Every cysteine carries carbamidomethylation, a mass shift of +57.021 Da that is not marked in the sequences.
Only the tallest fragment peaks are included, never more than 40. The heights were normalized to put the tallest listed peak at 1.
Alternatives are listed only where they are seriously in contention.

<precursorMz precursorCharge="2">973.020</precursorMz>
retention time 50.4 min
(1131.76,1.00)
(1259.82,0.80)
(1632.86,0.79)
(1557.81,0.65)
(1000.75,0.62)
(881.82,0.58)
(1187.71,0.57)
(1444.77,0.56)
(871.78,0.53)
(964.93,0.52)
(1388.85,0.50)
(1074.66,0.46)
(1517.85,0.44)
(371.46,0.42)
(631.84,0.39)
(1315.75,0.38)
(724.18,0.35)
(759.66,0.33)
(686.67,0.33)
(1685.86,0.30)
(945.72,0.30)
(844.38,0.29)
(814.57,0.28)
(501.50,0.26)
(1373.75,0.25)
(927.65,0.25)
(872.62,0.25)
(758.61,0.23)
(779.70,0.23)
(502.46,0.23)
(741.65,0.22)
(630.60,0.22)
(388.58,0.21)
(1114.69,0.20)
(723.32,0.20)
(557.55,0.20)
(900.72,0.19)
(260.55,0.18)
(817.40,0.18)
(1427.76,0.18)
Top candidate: ALKDEEKMEIQEIQLK
How sure: 50%
Close rivals: ALKDEEKMELQEIQLK (50%)
The sequence fits with Ile and with Leu.
Fragment assignments (best match):
(1131.76,1.00) "y9"
(1259.82,0.80) "y10"
(1632.86,0.79) "y13"
(1557.81,0.65) "b13"
(1000.75,0.62) "y8"
(881.82,0.58) "?"
(1187.71,0.57) "b10"
(1444.77,0.56) "b12"
(871.78,0.53) "y7"
(964.93,0.52) "precursor-NH3++"
(1388.85,0.50) "y11"
(1074.66,0.46) "b9"
(1517.85,0.44) "y12"
(371.46,0.42) "?"
(631.84,0.39) "?"
(1315.75,0.38) "b11"
(724.18,0.35) "?"
(759.66,0.33) "y12++"
(686.67,0.33) "?"
(1685.86,0.30) "b14"
(945.72,0.30) "b8"
(844.38,0.29) "?"
(814.57,0.28) "b7"
(501.50,0.26) "y4"
(1373.75,0.25) "?"
(927.65,0.25) "b8-H2O"
(872.62,0.25) "y7 iso1"
(758.61,0.23) "y6"
(779.70,0.23) "b13++"
(502.46,0.23) "?"
(741.65,0.22) "?"
(630.60,0.22) "y5 or y10++"
(388.58,0.21) "?"
(1114.69,0.20) "y9-NH3"
(723.32,0.20) "?"
(557.55,0.20) "y9-H2O++ or b5"
(900.72,0.19) "?"
(260.55,0.18) "?"
(817.40,0.18) "y13++"
(1427.76,0.18) "b12-NH3"

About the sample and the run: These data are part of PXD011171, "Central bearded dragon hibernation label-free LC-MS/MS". This one is from Pogona vitticeps. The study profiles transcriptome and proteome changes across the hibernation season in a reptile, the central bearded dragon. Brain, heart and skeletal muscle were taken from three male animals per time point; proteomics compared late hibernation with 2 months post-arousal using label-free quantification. Protein digestion was performed with trypsin. Mass spectrometer used: Orbitrap Fusion Lumos. Low-resolution MS/MS; allow 0.5 m/z on fragment masses.